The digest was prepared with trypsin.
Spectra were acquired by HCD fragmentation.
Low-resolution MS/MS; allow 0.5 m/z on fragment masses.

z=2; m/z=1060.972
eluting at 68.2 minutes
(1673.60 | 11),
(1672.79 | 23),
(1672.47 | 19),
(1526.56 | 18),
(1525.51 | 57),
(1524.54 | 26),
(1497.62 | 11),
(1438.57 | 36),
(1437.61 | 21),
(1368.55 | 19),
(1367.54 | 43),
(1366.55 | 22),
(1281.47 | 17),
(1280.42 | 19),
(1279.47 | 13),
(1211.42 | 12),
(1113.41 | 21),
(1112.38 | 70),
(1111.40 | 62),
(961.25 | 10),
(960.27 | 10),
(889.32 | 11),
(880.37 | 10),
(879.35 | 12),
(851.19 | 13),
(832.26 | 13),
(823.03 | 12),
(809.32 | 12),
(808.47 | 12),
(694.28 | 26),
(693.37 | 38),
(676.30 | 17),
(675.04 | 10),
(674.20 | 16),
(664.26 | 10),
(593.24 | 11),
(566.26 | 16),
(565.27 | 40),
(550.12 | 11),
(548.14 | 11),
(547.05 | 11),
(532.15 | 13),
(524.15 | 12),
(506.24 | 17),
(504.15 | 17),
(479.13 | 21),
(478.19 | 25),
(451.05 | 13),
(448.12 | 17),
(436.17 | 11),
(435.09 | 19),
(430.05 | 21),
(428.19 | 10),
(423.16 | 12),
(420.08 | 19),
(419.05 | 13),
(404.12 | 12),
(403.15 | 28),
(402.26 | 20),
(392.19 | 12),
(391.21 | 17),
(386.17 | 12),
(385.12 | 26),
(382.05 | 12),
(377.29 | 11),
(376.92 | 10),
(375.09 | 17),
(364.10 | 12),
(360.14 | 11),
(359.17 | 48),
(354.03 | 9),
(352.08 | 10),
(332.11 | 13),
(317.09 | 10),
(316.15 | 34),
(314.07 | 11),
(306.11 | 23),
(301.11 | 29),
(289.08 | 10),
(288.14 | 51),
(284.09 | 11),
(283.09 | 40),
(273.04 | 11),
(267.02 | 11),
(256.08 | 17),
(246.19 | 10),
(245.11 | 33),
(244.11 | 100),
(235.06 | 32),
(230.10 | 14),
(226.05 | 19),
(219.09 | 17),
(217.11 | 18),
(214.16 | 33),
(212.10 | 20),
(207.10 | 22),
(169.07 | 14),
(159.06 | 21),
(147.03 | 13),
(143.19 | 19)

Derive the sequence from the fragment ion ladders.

Converting the precursor at m/z 1060.972 (2+) to neutral mass gives 2119.929 Da.

The y series goes from the C-terminus, and its starting value is water plus a proton (19.018):
y1 147.03: +128.01 = K/Q
y2 244.11: +97.08 = P
y3 391.21: +147.10 = F
y4 478.19: +86.98 = S
y5 565.27: +87.08 = S
y6 693.37: +128.10 = K/Q
y7 808.47: +115.10 = D
y8 879.35: +70.88 = A
y? 1368.55: +489.20 = a gap, left open
Subtracting the last y ion from MH+: 752.39 = a gap, left open

b series from the N-terminal end, starting value H+ (1.007):
b2 143.19: +142.18 = perhaps A + A
b3 214.16: +70.97 = A
b4 301.11: +86.95 = S
b5 448.12: +147.01 = F

From b 448.12, y 1368.55 and the neutral mass: 305.27 = a gap, left open

Together the steps give <142.18>ASF<305.27><489.20>AD(K/Q)SSFP(K/Q), with each open stretch written as its mass.

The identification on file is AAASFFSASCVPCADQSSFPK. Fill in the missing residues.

- AA: calculated 142.074, observed 142.18
- FSA: calculated 305.138, observed 305.27
- SCVPC: calculated 489.172, observed 489.20
Total: 2119.934 Da calculated, 2119.929 Da from the precursor.

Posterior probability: 0.99
Peak assignments:
147.03,y_1
244.11,y_2
391.21,y_3
478.19,y_4
565.27,y_5
693.37,y_6
808.47,y_7
879.35,y_8
1368.55,y_13
143.19,b_2
214.16,b_3
301.11,b_4
448.12,b_5
226.05,y_2-H2O
676.30,y_6-NH3
283.09,b_4-H2O
664.26,b_7-H2O
273.04,a_4
566.26,y_5 isotope